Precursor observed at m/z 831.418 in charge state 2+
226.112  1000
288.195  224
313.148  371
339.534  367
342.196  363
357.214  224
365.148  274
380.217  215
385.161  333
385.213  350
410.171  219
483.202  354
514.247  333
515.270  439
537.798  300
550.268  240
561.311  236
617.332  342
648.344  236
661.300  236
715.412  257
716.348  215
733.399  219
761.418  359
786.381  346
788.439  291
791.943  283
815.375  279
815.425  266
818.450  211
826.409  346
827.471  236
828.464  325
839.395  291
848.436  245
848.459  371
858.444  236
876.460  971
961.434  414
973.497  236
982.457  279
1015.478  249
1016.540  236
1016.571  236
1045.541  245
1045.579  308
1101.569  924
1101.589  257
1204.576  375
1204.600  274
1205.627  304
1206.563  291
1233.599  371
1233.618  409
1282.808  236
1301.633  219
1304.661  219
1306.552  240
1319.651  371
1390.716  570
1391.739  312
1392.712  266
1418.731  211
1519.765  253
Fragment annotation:
786.381,y8
342.196,b3 +DLL
876.460,b8
973.497,b9 +P
1101.569,b11 +AG
1319.651,b13 +MS
1418.731,b14 +V
858.444,b8-H2O
1301.633,b13-H2O
848.459,a8
1390.716,a14
Rank 1: DLLFSRGSPAGMSVQP (high)
PTMs: none
Bond coverage: 6 of 15

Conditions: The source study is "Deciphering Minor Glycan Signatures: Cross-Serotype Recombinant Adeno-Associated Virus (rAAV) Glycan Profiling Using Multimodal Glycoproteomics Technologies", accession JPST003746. Cleavage enzyme: Asp-N. The measurements were made on timsTOF fleX MALDI-2.